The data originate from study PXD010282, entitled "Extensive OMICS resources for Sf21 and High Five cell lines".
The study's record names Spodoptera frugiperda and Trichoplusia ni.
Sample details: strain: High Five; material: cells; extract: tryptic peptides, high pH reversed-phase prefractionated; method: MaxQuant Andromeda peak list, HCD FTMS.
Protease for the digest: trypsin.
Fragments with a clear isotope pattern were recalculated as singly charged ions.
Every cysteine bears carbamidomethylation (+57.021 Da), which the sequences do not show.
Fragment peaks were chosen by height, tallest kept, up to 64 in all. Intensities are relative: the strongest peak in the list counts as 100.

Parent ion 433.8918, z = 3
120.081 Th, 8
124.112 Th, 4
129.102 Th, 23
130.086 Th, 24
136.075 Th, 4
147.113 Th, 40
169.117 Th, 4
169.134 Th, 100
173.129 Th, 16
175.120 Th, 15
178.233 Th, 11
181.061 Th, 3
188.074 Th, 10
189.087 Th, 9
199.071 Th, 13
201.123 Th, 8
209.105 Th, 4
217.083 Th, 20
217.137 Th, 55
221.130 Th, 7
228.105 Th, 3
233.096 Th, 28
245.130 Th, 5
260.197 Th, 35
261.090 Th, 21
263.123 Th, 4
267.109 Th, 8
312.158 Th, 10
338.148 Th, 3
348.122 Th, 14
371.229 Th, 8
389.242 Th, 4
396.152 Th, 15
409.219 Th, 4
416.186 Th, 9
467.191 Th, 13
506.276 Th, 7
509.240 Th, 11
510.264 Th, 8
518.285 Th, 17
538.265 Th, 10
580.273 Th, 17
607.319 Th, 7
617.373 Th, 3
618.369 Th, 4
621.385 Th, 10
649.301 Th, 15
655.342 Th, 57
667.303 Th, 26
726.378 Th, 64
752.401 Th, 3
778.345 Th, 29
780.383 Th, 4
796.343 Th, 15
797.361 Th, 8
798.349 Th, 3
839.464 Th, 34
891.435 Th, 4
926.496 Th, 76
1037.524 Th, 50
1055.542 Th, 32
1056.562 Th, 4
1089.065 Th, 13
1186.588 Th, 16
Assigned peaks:
147.113	y1 +K
260.197	y2 +I
389.242	y3 +E
518.285	y4 +E
655.342	y5 +H
726.378	y6 +A
839.464	y7 +L
926.496	y8 +S
1055.542	y9 +E
1186.588	y10 +M
245.130	b2 +LM
129.102	y1-18
130.086	y1-17
371.229	y3-18
1037.524	y9-18
217.137	a2
173.129	int. SL-28
189.087	int. ES-28
199.071	int. ES-18
201.123	int. SL
209.105	int. AH
217.083	int. ES
233.096	int. ME-28
261.090	int. ME
267.109	int. HE
338.148	int. AHE
348.122	int. MES
396.152	int. HEE
409.219	int. SLAH
467.191	int. AHEE
509.240	int. HEEI
Best candidate: LMESLAHEEIK
Conf.: confident, 99%
Mods: none
Precursor mass error: -0.4 ppm
Intensity explained: 65%
Bond coverage: 10 of 10
From protein: Centromere-associated protein E-like isoform X1 (LOC113505257, A0A7E5WSC0)
Measured neutral mass: 1298.654 Da
Order taken from the database: none